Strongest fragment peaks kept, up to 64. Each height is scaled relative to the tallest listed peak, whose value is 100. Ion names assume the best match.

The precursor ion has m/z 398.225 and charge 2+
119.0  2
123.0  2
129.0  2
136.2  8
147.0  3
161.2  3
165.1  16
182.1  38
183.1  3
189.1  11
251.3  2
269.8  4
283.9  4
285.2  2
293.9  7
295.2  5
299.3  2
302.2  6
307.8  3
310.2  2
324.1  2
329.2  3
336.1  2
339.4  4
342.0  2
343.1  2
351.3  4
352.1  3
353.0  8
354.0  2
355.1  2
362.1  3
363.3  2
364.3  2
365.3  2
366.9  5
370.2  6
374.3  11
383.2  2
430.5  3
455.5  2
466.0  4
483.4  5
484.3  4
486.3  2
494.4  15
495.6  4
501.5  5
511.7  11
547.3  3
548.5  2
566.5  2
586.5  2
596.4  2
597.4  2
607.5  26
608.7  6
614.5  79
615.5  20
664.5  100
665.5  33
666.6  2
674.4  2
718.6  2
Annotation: immonium Y at 136.2; a2 at 161.2; y1-NH3 at 165.1; y1 at 182.1; b2 at 189.1; y2 at 295.2; b3 at 302.2; b5-H2O at 483.4; y4 at 494.4; b6-NH3 at 597.4; y5 at 607.5; b6 at 614.5; b6 iso1 at 615.5; y6 at 664.5; y6 iso1 at 665.5
Match: MGLKALY
Conf.: 0.99
Molecular formula: C37H62N8O9S
Calculated mass: 794.4360 Da
Backbone bonds with an ion: 5 of 6
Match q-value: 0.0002
From protein: 6,7-dimethyl-8-ribityllumazine synthase (rib4, Q9UUB1)
Residues: 153-159
Species: Schizosaccharomyces pombe
Precursor neutral mass: 794.435 Da
Order taken from the database: K4-A5

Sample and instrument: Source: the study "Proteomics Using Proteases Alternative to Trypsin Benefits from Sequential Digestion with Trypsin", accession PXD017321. The origin of the sample is Schizosaccharomyces pombe OY26. Experimental condition: strain: oy26; material: whole cell lysate; extract: in-gel digest with GluC. Peptides were generated by digestion with Glu-C. Data were collected with CID fragmentation on LTQ Orbitrap Elite. Fragment masses are of low resolution, good to about 0.5 m/z.